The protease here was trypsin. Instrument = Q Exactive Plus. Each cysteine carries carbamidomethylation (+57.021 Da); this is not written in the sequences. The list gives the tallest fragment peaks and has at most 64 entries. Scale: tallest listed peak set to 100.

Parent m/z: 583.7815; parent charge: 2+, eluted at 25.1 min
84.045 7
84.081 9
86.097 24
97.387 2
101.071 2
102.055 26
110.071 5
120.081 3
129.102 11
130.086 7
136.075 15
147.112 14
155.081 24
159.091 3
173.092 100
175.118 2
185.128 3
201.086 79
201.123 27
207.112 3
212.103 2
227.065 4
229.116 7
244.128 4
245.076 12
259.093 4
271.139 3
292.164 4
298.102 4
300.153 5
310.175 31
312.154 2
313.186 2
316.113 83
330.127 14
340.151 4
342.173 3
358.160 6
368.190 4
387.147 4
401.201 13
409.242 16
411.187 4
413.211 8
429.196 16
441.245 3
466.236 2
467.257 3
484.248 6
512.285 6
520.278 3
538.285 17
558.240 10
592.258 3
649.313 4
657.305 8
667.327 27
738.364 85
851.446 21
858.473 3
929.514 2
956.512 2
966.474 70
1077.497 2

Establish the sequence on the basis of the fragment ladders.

The precursor has m/z 583.7815 and charge 2+, which gives a neutral mass of 1165.548 Da.

y-ion series, C-terminus onward, starting at 19.018 (water plus a proton):
y1 147.112: +128.094 = K
y2 310.175: +163.063 = Y
y3 409.242: +99.067 = V
y4 538.285: +129.043 = E
y5 667.327: +129.042 = E
y6 738.364: +71.037 = A
y7 851.446: +113.082 = L/I
y8 966.474: +115.028 = D
Step from the last y ion to MH+: 200.08 = a gap that may be A + E (this step gives no order)

Beginning at a proton (1.007), read the b ions from the N-terminus:
b2 201.086: +200.079 = a gap that may be A + E (this step gives no order)
b3 316.113: +115.027 = D
b4 429.196: +113.083 = L/I

Result: [200.079]DLAEEVYK, incomplete where a mass is shown. Leu and Ile weigh the same, so both are written L.

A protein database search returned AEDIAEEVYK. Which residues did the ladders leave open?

AE weighs 200.080, for the gap of 200.079.
The peptide's calculated mass is 1165.550 Da.

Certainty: 99%
Labelled peaks:
a2: 173.092
y6: 738.364
b3: 316.113
b2: 201.086
y8: 966.474
y2: 310.175
y5: 667.327
internal DI-CO: 201.123
imm E: 102.055
imm L/I: 86.097
y7: 851.446
y4: 538.285
b4: 429.196
y3: 409.242
imm Y: 136.075
y1: 147.112
internal AEE: 330.127
a4: 401.201
internal ED: 245.076
y1-H2O: 129.102
imm K-NH3: 84.081
internal DI: 229.116
imm E-H2O: 84.045
y1-NH3: 130.086
internal EDI: 358.160
internal DIA: 300.153
internal EDI-H2O: 340.151
internal EE: 259.093
b3-H2O: 298.102
internal ED-H2O: 227.065
y2-H2O: 292.164
y5-H2O: 649.313
b4-H2O: 411.187
y4-H2O: 520.278
internal IA: 185.128
y9-H2O: 1077.497